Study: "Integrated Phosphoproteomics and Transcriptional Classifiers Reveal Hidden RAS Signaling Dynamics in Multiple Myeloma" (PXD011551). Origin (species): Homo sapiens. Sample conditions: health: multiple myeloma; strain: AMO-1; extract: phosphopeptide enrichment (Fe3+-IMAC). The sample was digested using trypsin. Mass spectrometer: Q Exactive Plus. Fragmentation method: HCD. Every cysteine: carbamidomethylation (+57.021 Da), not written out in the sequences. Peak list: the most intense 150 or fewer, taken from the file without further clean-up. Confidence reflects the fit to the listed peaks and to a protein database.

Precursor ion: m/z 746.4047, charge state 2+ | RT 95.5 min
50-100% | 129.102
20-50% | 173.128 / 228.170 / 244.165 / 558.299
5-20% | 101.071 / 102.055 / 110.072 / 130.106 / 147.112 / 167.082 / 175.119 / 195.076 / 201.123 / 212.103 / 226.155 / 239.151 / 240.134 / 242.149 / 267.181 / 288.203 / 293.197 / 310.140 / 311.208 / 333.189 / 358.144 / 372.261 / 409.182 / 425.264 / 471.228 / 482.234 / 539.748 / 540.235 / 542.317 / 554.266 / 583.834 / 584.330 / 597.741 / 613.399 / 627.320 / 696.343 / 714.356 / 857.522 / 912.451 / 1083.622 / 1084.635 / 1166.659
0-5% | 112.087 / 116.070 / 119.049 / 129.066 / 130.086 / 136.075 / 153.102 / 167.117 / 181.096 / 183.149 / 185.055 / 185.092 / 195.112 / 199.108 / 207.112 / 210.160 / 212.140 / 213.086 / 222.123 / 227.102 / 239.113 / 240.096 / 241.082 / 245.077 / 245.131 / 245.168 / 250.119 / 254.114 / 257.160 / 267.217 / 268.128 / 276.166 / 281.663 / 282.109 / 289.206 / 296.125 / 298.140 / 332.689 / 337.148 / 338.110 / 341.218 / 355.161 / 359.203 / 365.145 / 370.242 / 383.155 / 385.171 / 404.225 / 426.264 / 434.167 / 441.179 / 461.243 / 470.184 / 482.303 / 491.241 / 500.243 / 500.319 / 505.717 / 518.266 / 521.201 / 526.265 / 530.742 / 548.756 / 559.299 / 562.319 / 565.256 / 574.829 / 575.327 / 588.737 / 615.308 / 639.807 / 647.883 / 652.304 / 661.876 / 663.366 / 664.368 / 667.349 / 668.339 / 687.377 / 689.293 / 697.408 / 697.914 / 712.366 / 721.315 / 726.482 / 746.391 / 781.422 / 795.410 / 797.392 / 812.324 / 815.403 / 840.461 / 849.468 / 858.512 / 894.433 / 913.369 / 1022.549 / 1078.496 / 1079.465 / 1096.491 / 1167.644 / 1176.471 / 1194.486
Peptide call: VKT[+79.9663]PEMIIQKPK (confidence 0.99)
Monoisotopic mass: 1490.7932 Da; Share of listed intensity explained: 41%; Backbone bonds with an ion: 9 of 11; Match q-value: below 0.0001; Organism: Homo sapiens; Observed mass: 1490.795 Da; Residues whose order the peaks leave open: V1-K2, P4-E5
Assigned peaks: 101.071 -> imm Q, 102.055 -> imm E, 129.102 -> y1-H2O, 130.086 -> y1-NH3, 130.106 -> y1-H2O isotope, 147.112 -> y1, 210.160 -> b2-H2O, 226.155 -> y2-H2O, 228.170 -> b2, 244.165 -> y2, 245.168 -> y2 isotope, 311.208 -> b3-H3PO4, 358.144 -> int PEM, 370.242 -> int IQK, 372.261 -> y3, 409.182 -> b3, 471.228 -> int PEMI, 500.319 -> y4, 542.317 -> y9^2, 583.834 -> y10-H3PO4^2, 584.330 -> y10-H3PO4^2 isotope, 613.399 -> y5, 647.883 -> y11-H3PO4^2, 668.339 -> b6-H3PO4, 697.408 -> prec-H3PO4^2, 697.914 -> prec-H3PO4^2 isotope, 712.366 -> int PEMIIQ, 726.482 -> y6, 781.422 -> b7-H3PO4, 857.522 -> y7, 1022.549 -> b9-H3PO4, 1083.622 -> y9, 1166.659 -> y10-H3PO4